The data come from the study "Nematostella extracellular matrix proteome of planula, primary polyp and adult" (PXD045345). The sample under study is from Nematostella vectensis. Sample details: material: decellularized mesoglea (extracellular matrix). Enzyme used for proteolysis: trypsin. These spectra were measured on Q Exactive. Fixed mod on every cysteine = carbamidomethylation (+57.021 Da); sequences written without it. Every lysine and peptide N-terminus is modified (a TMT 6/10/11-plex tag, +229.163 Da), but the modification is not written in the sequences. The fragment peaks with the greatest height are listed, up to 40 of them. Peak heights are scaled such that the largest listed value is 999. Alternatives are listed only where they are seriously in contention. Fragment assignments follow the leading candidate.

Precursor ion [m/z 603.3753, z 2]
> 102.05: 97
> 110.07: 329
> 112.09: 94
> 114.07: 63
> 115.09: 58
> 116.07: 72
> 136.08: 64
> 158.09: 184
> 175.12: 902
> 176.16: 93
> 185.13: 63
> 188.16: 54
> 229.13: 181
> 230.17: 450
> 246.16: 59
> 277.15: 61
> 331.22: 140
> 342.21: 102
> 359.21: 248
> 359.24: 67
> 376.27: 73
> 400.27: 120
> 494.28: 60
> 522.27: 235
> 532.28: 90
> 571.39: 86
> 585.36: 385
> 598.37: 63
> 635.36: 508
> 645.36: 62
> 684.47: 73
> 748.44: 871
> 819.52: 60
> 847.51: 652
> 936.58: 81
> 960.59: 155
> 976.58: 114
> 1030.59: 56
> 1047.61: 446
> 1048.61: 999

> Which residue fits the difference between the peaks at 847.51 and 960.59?
The observed gap, 113.08, agrees with the residue mass of leucine or isoleucine (L/I), 113.08.

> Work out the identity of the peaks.
175.12 y(1) +R, 246.16 y(2) +A, 359.24 y(3) +L, 571.39 y(5) +LV, 684.47 y(6) +L, 359.21 b(1) +E, 522.27 b(2) +Y, 635.36 b(3) +L, 748.44 b(4) +L, 847.51 b(5) +V, 960.59 b(6) +L, 158.09 y(1)-NH3, 229.13 y(2)-NH3, 342.21 y(3)-NH3, 331.22 a(1), 494.28 a(2), 819.52 a(5), 185.13 int. LA, 277.15 int. YL, 102.05 Imm-E, 112.09 Imm-R-NH3, 136.08 Imm-Y, 230.17 cleaved tag

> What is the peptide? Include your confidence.
EYLLVLAR
Confidence: confident
Close rivals: n/a

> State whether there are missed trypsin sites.
Zero.